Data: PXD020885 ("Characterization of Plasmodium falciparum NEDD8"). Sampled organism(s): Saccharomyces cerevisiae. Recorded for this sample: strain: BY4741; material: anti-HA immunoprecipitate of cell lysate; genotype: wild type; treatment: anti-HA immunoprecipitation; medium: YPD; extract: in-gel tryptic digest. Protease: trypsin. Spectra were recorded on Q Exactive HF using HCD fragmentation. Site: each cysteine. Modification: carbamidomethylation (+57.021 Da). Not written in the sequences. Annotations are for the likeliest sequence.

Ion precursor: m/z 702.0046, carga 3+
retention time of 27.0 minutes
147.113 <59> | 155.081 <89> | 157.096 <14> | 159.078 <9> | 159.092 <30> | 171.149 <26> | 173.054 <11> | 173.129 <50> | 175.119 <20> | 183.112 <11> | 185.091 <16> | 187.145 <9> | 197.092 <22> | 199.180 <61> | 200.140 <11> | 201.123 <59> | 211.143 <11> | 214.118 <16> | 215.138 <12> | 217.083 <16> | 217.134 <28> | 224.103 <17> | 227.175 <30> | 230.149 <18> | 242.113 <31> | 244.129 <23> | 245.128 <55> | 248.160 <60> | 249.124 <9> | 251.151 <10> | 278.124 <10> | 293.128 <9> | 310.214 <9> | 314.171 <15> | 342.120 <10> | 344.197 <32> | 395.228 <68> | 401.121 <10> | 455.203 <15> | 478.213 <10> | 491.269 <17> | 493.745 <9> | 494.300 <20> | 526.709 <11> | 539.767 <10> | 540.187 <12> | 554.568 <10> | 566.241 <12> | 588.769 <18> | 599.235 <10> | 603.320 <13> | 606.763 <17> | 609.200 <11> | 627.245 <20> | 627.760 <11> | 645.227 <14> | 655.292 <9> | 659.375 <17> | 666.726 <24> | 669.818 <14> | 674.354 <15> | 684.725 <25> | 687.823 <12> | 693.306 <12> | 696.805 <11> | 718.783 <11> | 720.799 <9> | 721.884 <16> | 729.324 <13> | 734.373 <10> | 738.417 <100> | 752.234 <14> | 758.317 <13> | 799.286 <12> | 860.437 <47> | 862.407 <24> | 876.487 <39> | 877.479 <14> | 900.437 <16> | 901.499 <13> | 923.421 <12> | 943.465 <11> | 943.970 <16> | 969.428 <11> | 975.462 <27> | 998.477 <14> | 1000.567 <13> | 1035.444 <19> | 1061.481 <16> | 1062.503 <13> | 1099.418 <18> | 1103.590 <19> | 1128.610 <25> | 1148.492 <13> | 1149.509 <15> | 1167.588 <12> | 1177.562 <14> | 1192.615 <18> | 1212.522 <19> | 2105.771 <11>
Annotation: 147.113 [y1], 155.081 [b2], 214.118 [a3], 224.103 [b3-18], 230.149 [y2-18], 242.113 [b3], 248.160 [y2], 342.120 [internal-GHM[Oxidation]], 344.197 [internal-PFV], 395.228 [y3], 455.203 [internal-LGHM[Oxidation]], 494.300 [y4], 721.884 [y12^2], 738.417 [y6], 943.465 [y17-64^2], 943.970 [y17-64^2 isotope], 975.462 [y17^2], 1128.610 [y10-64], 1192.615 [y10]
Best match: GPSSDSMHLGHM[Oxidation]IPFVFTK (prob. 98%)
Mods: oxidation on M12
Monoisotopic mass: 2102.9918 Da
Matched intensity: 32%
Cleavages seen: 9 of 18
Protein match: Tryptophan--tRNA ligase, cytoplasmic (WRS1, Q12109)
Residues whose order the peaks leave open: G1-P2, S4-M7, H8-L9, G10-I13, P14-F15